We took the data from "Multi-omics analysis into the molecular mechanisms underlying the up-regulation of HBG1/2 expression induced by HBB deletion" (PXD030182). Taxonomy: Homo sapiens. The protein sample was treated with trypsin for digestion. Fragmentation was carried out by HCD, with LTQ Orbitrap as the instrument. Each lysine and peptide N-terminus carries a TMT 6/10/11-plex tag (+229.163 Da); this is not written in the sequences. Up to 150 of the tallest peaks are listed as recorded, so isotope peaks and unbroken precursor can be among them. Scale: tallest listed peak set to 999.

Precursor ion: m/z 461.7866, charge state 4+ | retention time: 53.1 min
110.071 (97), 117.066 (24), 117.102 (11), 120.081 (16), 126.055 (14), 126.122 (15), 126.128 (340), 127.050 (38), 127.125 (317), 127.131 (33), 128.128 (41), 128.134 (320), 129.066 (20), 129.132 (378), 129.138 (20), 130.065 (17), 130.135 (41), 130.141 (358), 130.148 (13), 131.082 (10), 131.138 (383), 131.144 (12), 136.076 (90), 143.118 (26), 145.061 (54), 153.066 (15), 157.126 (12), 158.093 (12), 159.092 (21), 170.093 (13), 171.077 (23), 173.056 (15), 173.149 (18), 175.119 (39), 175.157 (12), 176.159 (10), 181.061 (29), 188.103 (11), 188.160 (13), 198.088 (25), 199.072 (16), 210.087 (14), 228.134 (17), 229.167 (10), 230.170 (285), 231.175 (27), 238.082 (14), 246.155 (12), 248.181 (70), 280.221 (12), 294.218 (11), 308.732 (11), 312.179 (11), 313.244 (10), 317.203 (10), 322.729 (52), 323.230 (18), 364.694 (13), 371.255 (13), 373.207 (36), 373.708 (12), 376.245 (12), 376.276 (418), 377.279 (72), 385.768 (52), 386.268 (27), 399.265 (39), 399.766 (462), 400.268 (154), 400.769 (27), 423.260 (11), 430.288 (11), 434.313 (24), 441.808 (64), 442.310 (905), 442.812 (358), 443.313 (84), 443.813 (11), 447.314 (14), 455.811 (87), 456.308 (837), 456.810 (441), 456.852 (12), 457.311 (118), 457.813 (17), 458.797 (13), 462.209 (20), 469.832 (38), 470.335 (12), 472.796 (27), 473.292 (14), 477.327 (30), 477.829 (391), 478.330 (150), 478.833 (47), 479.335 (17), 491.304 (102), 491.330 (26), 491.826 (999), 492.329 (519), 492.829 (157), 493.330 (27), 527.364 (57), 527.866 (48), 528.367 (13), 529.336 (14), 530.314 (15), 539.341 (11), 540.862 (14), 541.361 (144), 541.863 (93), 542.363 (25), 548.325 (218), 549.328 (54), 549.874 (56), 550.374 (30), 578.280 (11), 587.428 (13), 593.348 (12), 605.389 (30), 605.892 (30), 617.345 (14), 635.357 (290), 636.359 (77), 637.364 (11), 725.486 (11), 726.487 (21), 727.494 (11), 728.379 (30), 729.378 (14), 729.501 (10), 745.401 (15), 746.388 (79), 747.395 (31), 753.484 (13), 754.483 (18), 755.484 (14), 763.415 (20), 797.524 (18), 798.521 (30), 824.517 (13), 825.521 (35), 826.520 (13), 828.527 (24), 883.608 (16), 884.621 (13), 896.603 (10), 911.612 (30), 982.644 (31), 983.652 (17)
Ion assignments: int SG-CO (117.066) | tag reporter (126.122) | tag reporter (126.128) | int SG-H2O (127.050) | tag reporter (127.125) | tag reporter (127.131) | tag reporter (128.128) | tag reporter (128.134) | tag reporter (129.132) | tag reporter (129.138) | tag reporter (130.135) | tag reporter (130.141) | tag reporter (130.148) | tag reporter (131.138) | tag reporter (131.144) | int SG (145.061) | int GD (173.056) | int VQ (228.134) | intact tag (230.170) | intact tag isotope (231.175) | y2++ (246.155) | b1++ (294.218) | b2++ (322.729) | b2++ isotope (323.230) | b3++ (371.255) | y5-H2O++ (373.207) | y5-H2O++ isotope (373.708) | y1 (376.276) | y1 isotope (377.279) | b4++ (399.766) | b4++ isotope (400.268) | b4++ 2nd isotope (400.769) | b5++ (456.308) | b5++ isotope (456.810) | b5++ 2nd isotope (457.311) | b5++ 3rd isotope (457.813) | y2-H2O (473.292) | y2 (491.304) | b6++ (491.826) | b6++ isotope (492.329) | b6++ 2nd isotope (492.829) | b6++ 3rd isotope (493.330) | y3-H2O (530.314) | b7++ (541.361) | b7++ isotope (541.863) | b7++ 2nd isotope (542.363) | y3 (548.325) | y3 isotope (549.328) | b1 (587.428) | b8++ (605.389) | b8++ isotope (605.892) | y4-H2O (617.345) | y4 (635.357) | y4 isotope (636.359) | y4 2nd isotope (637.364) | y5-H2O (745.401) | y5-NH3 (746.388) | y5-NH3 isotope (747.395) | y5 (763.415) | b4 (798.521) | a5 (883.608) | b5 (911.612) | b6 (982.644) | b6 isotope (983.652)
Best hit: KGPGLAVQSGDK (0.99)
PTMs: only the fixed ones; Elemental formula: C73[13C]12H145N18[15N]3O23; Calculated monoisotopic mass: 1843.1136 Da; Cleavages seen: 11 of 11; Protein match: RNA-binding protein 14 (RBM14, Q96PK6); Position in protein: 153-164; Taxon: Homo sapiens